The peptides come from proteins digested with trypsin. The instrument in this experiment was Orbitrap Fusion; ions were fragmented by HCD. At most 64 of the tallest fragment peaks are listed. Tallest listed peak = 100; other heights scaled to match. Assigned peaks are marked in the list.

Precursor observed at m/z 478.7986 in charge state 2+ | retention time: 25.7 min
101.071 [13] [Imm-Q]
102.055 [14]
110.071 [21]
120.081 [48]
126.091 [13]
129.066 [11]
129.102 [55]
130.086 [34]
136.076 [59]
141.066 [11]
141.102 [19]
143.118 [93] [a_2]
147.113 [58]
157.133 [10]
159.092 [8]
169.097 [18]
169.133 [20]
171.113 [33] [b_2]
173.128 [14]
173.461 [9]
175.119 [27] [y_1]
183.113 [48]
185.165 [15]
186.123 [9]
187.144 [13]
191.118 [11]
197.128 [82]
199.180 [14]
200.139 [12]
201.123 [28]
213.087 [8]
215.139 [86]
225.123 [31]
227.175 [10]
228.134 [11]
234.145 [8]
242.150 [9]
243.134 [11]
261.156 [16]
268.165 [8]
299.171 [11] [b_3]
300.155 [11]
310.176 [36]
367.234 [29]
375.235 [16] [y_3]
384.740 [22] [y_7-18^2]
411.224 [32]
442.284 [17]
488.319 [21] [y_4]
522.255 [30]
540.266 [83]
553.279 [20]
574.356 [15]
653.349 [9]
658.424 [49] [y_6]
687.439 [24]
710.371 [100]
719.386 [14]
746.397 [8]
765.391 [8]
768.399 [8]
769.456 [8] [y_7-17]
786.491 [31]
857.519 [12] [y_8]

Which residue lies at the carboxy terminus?
Arginine, written R.

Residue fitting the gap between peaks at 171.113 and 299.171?
The gap amounts to 128.058; the matching residue is glutamine (Q) at residue mass 128.059.

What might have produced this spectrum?
VAQGILTVR (almost certain, 99%)

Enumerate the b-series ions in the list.
b2 and b3.

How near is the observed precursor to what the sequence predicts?
The mass error is +1.2 ppm, as the calculated m/z is 478.7980.